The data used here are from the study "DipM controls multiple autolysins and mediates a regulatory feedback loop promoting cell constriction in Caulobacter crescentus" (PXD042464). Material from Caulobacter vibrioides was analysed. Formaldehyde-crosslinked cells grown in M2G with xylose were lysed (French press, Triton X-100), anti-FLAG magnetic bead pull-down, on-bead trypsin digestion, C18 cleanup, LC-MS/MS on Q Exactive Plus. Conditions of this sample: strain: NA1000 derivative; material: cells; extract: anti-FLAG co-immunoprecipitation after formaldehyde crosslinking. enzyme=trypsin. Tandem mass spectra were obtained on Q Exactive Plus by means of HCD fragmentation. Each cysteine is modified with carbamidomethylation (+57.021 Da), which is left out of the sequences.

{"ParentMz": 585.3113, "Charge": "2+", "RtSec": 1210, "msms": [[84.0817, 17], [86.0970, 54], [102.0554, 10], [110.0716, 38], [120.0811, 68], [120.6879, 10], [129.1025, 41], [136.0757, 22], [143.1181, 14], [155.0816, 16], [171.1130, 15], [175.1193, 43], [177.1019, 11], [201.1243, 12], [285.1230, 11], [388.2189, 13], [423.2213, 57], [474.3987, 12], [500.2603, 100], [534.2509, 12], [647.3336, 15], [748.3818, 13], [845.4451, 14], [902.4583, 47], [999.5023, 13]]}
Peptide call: VAPGPTLETER
Match probability: 99%
PTMs: none | Formula: C50H84N14O18 | Monoisotopic mass: 1168.6088 Da | Intensity explained: 62%
Explained peaks:
y1+	175.1193
y4+	534.2509
y5+	647.3336
y6+	748.3818
y7+	845.4451
y7++	423.2213
y8+	902.4583
y9+	999.5023
y9++	500.2603
b2+	171.1130
a2+	143.1181
internal PG	155.0816
imm(L/I)	86.0970
imm(E)	102.0554